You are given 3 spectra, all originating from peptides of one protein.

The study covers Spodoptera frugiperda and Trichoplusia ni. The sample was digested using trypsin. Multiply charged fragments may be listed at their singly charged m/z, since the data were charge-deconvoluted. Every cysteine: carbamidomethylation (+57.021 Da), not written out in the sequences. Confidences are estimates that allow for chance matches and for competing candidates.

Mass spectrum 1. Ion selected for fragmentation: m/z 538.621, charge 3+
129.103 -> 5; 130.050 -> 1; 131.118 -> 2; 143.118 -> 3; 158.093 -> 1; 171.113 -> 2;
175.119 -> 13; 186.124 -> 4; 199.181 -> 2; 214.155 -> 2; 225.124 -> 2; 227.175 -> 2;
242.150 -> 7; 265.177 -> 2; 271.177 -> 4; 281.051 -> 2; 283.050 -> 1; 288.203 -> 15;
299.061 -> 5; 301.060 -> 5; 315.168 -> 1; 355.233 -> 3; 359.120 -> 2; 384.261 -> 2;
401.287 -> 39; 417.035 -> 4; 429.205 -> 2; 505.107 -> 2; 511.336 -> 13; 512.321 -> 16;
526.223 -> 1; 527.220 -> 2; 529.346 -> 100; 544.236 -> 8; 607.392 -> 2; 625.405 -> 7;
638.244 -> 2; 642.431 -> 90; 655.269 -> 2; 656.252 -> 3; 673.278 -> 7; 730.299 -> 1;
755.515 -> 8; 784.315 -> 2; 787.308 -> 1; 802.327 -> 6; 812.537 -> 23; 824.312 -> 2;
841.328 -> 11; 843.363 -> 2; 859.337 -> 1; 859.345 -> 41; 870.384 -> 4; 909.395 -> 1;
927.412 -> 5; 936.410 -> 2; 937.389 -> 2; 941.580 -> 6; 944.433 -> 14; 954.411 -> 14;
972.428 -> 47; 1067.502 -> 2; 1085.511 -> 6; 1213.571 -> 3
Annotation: 175.119 is y1 | 288.203 is y2 | 401.287 is y3 | 529.346 is y4 | 265.177 is y4^2+ | 642.431 is y5 | 755.515 is y6 | 812.537 is y7 | 941.580 is y8 | 186.124 is b2 | 315.168 is b3 | 429.205 is b4 | 544.236 is b5 | 673.278 is b6 | 802.327 is b7 | 859.345 is b8 | 972.428 is b9 | 1085.511 is b10 | 1213.571 is b11 | 158.093 is y1-17 | 271.177 is y2-17 | 384.261 is y3-17 | 511.336 is y4-18 | 512.321 is y4-17 | 625.405 is y5-17 | 526.223 is b5-18 | 655.269 is b6-18 | 656.252 is b6-17 | 784.315 is b7-18 | 841.328 is b8-18 | 954.411 is b9-18 | 1067.502 is b10-18 | 944.433 is a9 | 143.118 is internal-GL-28 | 171.113 is internal-GL | 199.181 is internal-LL-28 | 214.155 is internal-LQ-28 | 227.175 is internal-LL | 242.150 is internal-LQ | 355.233 is internal-LLQ | 359.120 is internal-END
Sequences that fit:
1. GKENDEEGLLQILR - 95%

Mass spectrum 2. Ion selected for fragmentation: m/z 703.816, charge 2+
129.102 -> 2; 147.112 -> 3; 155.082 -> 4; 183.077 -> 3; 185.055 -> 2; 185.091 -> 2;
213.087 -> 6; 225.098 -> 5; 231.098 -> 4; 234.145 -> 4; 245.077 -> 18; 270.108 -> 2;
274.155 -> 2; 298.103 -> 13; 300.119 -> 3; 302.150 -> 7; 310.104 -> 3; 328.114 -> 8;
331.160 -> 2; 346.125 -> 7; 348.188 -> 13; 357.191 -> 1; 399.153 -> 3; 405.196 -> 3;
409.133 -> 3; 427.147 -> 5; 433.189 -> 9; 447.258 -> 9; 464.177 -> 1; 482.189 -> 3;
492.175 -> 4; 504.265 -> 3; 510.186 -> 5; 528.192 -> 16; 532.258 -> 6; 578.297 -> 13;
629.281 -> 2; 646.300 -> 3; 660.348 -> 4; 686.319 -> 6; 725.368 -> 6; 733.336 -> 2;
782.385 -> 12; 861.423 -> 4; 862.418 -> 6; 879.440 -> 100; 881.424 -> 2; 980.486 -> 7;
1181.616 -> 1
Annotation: 147.112 is y1 | 234.145 is y2 | 348.188 is y3 | 447.258 is y4 | 578.297 is y5 | 725.368 is y6 | 782.385 is y7 | 879.440 is y8 | 980.486 is y9 | 183.077 is b2 | 298.103 is b3 | 427.147 is b4 | 528.192 is b5 | 129.102 is y1-18 | 331.160 is y3-17 | 861.423 is y8-18 | 862.418 is y8-17 | 409.133 is b4-18 | 510.186 is b5-18 | 155.082 is a2 | 270.108 is a3 | 399.153 is a4 | 213.087 is internal-ET-18 | 231.098 is internal-ET | 245.077 is internal-DE | 302.150 is internal-PGF | 328.114 is internal-DET-18 | 346.125 is internal-DET | 433.189 is internal-PGFM | 532.258 is internal-PGFMV | 646.300 is internal-PGFMVN
Sequences that fit:
1. [Gln->pyro-Glu]-QADETPGFMVNSK - 99%

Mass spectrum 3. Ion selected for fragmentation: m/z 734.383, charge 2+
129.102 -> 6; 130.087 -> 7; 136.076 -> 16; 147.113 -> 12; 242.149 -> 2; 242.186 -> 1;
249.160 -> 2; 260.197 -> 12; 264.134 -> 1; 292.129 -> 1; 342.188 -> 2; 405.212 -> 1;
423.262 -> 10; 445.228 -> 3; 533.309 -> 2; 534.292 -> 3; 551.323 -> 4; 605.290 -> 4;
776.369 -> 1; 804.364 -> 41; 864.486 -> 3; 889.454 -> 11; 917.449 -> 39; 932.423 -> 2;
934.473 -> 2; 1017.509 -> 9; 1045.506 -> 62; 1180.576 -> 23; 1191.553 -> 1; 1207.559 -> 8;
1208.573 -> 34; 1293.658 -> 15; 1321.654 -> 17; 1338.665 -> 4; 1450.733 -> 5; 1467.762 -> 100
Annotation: 147.113 is y1 | 260.197 is y2 | 423.262 is y3 | 551.323 is y4 | 864.486 is y7 | 342.188 is b3 | 804.364 is b7 | 917.449 is b8 | 1045.506 is b9 | 1208.573 is b10 | 1321.654 is b11 | 129.102 is y1-18 | 130.087 is y1-17 | 242.186 is y2-18 | 533.309 is y4-18 | 534.292 is y4-17 | 1191.553 is b10-17 | 776.369 is a7 | 889.454 is a8 | 1017.509 is a9 | 1180.576 is a10 | 1293.658 is a11 | 1467.762 is precursor | 242.149 is internal-IQ | 264.134 is internal-QY-28 | 292.129 is internal-QY | 405.212 is internal-IQY | 136.076 is immonium Y
Sequences that fit:
1. ANRFDEAIQYLK - 99%

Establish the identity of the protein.
Leucine-rich PPR motif-containing protein, mitochondrial (LOC113497831, A0A7E5VYJ3, Trichoplusia ni).

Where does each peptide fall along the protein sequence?
GKENDEEGLLQILR (427-440), ANRFDEAIQYLK (756-767), QADETPGFMVNSK (771-783).

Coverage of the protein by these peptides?
The peptides cover 39 of the 1308 residues, i.e. 3%.